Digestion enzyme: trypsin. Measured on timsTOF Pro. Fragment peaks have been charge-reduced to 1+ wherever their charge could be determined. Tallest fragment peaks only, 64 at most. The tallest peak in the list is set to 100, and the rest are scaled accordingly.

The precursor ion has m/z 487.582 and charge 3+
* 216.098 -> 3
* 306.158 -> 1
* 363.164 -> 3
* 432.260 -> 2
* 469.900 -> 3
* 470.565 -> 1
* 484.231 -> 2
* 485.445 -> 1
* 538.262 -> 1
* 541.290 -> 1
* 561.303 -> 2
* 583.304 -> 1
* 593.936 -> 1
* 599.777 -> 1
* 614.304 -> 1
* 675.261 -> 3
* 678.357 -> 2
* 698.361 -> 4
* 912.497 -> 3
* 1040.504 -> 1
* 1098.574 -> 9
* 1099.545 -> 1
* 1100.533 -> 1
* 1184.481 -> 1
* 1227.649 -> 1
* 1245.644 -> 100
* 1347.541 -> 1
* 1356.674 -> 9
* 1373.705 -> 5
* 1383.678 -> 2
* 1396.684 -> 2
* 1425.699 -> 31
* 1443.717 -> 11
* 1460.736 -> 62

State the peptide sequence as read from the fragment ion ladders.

Charge 3+ and m/z 487.582 put the neutral mass of the precursor at 1459.724 Da.

y ions read from the C-terminal end; the starting point is water plus a proton (19.018):
y ion 432.260: +413.242 = an unresolved gap
y ion 561.303: +129.043 = E
y ion 698.361: +137.058 = H
y ion 912.497: +214.136 = a gap that fits L/I + T (order open)
y ion 1098.574: +186.077 = W
y ion 1245.644: +147.070 = F
y ion 1373.705: +128.061 = Q
From the final y ion to the full peptide (MH+): 87.03 = S

From a start of one proton (1.007), the b ions read from the N-terminal end:
b2 216.098: +215.091 = a gap that fits N + T, or Q + S (order open)
b3 363.164: +147.066 = F

That gives SQFW<gap 214.136>HE<gap 413.242>; these steps do not settle the rest.

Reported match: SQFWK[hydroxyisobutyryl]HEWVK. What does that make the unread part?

214.136: K[hydroxyisobutyryl], 214.132 by calculation
413.242: WVK, 413.243 by calculation
Its calculated mass is 1459.725 Da, and the precursor gives 1459.724.

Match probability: 90%
Annotation:
y8 1245.644
precursor 1460.736
y7 1098.574
y9-NH3 1356.674
y9 1373.705
y5 698.361
y6 912.497
b2 216.098
b3 363.164
y3 432.260
y4 561.303